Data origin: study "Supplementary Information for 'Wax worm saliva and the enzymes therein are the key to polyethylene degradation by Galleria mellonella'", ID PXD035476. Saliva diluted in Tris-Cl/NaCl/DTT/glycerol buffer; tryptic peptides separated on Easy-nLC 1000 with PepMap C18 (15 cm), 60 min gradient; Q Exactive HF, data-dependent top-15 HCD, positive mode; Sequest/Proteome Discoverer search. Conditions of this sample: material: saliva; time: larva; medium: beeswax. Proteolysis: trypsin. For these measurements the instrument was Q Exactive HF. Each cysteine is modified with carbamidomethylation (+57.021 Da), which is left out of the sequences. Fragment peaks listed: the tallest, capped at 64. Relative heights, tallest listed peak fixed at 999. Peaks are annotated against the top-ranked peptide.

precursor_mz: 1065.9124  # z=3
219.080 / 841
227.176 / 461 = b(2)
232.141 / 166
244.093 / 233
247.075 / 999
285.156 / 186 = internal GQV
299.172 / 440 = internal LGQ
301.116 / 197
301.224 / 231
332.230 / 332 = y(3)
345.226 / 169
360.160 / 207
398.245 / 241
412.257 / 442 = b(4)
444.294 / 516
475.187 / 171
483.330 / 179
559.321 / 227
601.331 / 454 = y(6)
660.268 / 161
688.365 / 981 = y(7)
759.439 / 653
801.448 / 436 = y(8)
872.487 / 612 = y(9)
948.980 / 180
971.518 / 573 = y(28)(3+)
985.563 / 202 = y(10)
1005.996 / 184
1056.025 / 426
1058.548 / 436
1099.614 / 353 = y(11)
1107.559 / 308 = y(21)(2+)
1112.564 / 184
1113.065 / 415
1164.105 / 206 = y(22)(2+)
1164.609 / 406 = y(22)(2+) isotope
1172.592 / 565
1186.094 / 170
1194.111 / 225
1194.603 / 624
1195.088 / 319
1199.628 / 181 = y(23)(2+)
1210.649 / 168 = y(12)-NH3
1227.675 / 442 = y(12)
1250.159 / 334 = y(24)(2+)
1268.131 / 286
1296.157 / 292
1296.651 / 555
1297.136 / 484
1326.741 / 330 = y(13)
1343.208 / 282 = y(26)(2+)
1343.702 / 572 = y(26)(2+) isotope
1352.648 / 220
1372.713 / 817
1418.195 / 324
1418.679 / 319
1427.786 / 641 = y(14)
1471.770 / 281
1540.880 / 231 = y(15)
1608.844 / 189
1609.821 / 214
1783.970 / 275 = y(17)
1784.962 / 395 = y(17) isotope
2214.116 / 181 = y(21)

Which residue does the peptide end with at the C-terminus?
Lysine, K.

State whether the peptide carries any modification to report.
Yes, the peptide has deamidation on N28.

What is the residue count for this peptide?
Peptide length = 31 residues.

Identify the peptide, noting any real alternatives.
LLGQVSVTAIGNCVNELTVQNLAISGPN[+0.9840]GKK
Match probability: 95%